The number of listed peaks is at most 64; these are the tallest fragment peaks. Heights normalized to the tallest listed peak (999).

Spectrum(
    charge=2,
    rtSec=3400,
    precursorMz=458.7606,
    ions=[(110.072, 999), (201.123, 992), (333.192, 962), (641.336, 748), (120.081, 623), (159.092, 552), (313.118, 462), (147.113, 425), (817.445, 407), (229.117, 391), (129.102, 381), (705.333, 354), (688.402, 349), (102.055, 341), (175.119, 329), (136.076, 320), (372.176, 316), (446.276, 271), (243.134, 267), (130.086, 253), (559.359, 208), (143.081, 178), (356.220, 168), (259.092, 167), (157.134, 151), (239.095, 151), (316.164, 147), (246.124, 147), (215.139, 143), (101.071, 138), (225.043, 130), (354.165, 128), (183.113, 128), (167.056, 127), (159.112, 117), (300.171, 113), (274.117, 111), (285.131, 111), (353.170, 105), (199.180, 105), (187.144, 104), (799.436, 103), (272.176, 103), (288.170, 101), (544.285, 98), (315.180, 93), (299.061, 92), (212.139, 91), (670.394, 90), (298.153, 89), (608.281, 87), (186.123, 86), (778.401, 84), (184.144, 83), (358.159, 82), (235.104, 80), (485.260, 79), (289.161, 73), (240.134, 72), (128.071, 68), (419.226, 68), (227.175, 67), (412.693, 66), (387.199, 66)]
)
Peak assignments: a2 = 201.123, y2 = 333.192, Imm-W = 159.092, y1 = 147.113, y6 = 817.445, b2 = 229.117, y1-H2O = 129.102, y5 = 688.402, Imm-E = 102.055, EEL internal = 372.176, y3 = 446.276, y1-NH3 = 130.086, y4 = 559.359, ELL internal = 356.220, y2-NH3 = 316.164, EEL-H2O internal = 354.165, y6-H2O = 799.436, y2-H2O = 315.180, y5-H2O = 670.394, b3 = 358.159, EELL internal = 485.260
Likeliest peptide: VEELLWK
Est. probability: 0.99
PTMs: none
Mass error: +0.1 ppm
Explained intensity: 46%
Backbone bonds with an ion: 6 of 6
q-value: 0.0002
Observed mass: 915.507 Da
Residues the ladder does not order: none

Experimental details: The analysed material came from Drosophila melanogaster. Digested with trypsin. The peptide ions were fragmented by HCD; the mass spectrometer was Q Exactive.